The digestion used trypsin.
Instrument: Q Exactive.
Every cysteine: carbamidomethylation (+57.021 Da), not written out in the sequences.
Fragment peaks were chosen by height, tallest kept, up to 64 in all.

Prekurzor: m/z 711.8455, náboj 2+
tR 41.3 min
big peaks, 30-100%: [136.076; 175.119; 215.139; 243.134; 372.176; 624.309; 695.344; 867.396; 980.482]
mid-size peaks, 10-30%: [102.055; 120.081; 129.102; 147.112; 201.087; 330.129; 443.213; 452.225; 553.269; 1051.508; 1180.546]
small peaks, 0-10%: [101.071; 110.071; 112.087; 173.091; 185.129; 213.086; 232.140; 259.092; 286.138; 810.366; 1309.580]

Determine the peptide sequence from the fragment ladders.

From precursor m/z 711.8455 and charge 2+, the neutral mass comes to 1421.676 Da.

The y-ion series, read from the C-terminus, with a start of 19.018 (water plus a proton):
y1 175.119: +156.101 = R
y2 232.140: +57.021 = G
y4 452.225: +220.085 = a gap, perhaps G + Y
y5 553.269: +101.044 = T
y6 624.309: +71.040 = A
y7 695.344: +71.035 = A
y8 810.366: +115.022 = D
y9 867.396: +57.030 = G
y10 980.482: +113.086 = L/I
y11 1051.508: +71.026 = A
y12 1180.546: +129.038 = E
y13 1309.580: +129.034 = E
What remains between the final y ion and the whole peptide (MH+)? 113.10 = L/I

b ladder, starting at 1.007 for a proton, read from the N-terminus:
b2 243.134: +242.127 = a gap, perhaps E + L/I, or K + N
b3 372.176: +129.042 = E
b4 443.213: +71.037 = A

The steps fix LEEALGDAAT{220.085}GR, where a mass stands for residues that they leave open. Each L may be isoleucine.

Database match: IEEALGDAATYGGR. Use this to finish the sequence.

220.085: YG, 220.085 by calculation
Whole peptide: calculated 1421.679 Da, measured 1421.676.

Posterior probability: 99%
Peaks accounted for: 102.055 = immonium E, 112.087 = immonium R-NH3, 136.076 = immonium Y, 173.091 = int(AT), 175.119 = y1, 185.129 = int(AL), 201.087 = int(EA), 215.139 = a2, 232.140 = y2, 243.134 = b2, 259.092 = int(EE), 286.138 = int(LGD), 330.129 = int(EEA), 372.176 = b3, 443.213 = b4, 452.225 = y4, 553.269 = y5, 624.309 = y6, 695.344 = y7, 810.366 = y8, 867.396 = y9, 980.482 = y10, 1051.508 = y11, 1180.546 = y12, 1309.580 = y13